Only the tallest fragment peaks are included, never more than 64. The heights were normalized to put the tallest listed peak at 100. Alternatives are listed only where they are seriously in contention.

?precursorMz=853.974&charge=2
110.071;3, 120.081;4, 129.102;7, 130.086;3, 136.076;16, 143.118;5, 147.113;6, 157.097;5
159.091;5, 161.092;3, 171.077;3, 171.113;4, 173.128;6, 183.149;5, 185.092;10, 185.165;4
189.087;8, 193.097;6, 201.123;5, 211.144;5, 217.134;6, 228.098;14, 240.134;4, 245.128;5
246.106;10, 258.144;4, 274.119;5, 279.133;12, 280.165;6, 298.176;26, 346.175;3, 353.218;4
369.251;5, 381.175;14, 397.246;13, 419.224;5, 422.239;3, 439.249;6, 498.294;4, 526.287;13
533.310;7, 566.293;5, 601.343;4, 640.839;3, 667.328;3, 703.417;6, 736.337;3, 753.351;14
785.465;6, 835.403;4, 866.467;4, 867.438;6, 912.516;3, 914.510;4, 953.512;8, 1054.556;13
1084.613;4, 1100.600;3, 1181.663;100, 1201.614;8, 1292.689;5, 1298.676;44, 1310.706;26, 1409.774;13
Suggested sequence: SPIVEPGLEALLQQGR
Confidence: secure
PTMs: none; Elemental formula: C75H127N21O24; Calculated mass: 1705.9363 Da; Bonds covered: 8 of 15; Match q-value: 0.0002; Order taken from the database: S1-P2, G7-L8, A10-L11, L12-R16
Peaks accounted for: 143.118 [internal GL-CO], 157.097 [a2], 171.113 [internal GL], 183.149 [internal PI-CO], 185.092 [b2], 211.144 [internal PI], 280.165 [b3-H2O], 298.176 [b3], 369.251 [a4], 397.246 [b4], 498.294 [a5], 526.287 [b5], 601.343 [y5], 785.465 [y7], 914.510 [y8], 1084.613 [y10], 1181.663 [y11], 1292.689 [y12-H2O], 1310.706 [y12], 1409.774 [y13]

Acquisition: The peptides result from digestion with trypsin. Peaks come from MaxQuant's processed lists, in which most multiply charged fragments are given as 1+.